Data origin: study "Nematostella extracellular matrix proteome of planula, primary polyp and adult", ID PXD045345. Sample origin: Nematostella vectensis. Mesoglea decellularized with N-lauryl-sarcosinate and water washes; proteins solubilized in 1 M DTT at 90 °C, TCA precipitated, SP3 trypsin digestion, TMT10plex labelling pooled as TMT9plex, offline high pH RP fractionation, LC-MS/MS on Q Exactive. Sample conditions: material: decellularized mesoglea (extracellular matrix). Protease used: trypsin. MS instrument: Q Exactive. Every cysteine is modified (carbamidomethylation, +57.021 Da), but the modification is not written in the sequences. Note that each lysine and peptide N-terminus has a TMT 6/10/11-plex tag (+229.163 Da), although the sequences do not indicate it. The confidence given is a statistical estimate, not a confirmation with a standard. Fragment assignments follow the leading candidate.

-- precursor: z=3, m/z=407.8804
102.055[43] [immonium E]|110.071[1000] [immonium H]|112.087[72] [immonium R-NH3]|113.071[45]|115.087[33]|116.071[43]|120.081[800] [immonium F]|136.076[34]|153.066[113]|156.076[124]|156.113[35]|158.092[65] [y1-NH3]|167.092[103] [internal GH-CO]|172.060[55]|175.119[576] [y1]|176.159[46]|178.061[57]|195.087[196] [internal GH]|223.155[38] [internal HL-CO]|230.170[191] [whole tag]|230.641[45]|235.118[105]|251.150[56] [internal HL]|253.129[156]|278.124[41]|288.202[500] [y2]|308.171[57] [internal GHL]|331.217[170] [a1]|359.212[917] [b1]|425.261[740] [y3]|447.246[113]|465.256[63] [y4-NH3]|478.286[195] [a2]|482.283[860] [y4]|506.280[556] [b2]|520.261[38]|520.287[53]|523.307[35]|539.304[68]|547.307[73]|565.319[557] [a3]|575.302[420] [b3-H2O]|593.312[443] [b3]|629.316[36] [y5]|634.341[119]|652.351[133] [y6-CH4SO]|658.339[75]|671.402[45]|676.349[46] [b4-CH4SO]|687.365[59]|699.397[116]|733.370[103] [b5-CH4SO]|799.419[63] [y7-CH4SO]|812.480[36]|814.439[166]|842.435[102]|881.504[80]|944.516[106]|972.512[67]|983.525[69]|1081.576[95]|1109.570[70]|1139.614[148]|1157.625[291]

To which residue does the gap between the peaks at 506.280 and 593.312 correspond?
A gap of 87.032 fits serine (S), residue mass 87.032.

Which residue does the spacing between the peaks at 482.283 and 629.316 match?
The gap amounts to 147.033; the matching residue is methionine (M) with oxidation at residue mass 147.035.

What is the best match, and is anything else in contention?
{"EFSM[+15.9949]GHLR": "99%"}